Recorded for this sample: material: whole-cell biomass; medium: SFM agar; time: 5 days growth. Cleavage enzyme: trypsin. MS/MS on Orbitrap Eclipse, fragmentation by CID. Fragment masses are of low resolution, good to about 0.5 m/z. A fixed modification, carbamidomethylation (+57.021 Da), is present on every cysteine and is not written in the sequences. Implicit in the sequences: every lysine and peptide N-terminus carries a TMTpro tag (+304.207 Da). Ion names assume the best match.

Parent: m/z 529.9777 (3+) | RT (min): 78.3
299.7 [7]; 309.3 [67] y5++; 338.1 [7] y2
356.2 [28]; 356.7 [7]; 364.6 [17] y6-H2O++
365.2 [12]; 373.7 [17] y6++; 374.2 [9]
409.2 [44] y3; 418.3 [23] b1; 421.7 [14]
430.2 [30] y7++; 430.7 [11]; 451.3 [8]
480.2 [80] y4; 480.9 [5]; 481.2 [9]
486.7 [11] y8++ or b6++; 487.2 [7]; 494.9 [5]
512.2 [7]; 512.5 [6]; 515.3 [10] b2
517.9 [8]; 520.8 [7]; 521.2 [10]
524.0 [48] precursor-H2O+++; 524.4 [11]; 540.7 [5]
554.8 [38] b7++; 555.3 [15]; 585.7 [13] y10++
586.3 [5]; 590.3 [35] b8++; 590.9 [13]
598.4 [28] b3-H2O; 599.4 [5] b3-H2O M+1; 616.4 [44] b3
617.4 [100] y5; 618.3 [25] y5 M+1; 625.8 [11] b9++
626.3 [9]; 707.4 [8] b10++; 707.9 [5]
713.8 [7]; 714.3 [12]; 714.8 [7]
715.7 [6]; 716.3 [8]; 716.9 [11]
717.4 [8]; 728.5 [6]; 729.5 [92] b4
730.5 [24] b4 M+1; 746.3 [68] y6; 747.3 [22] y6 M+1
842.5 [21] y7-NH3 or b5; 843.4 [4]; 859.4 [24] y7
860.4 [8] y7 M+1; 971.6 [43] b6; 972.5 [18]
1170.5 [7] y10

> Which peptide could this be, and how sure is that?
LPTLLEHAAYR
Probability: 99%

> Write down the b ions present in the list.
b1, b2, b3, b4, b6, b7, b8, b9 and b10.

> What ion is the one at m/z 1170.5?
m/z 1170.5 is labelled y10, which refers to the last 10 residues (PTLLEHAAYR), charge 1+.

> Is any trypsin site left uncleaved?
It has none.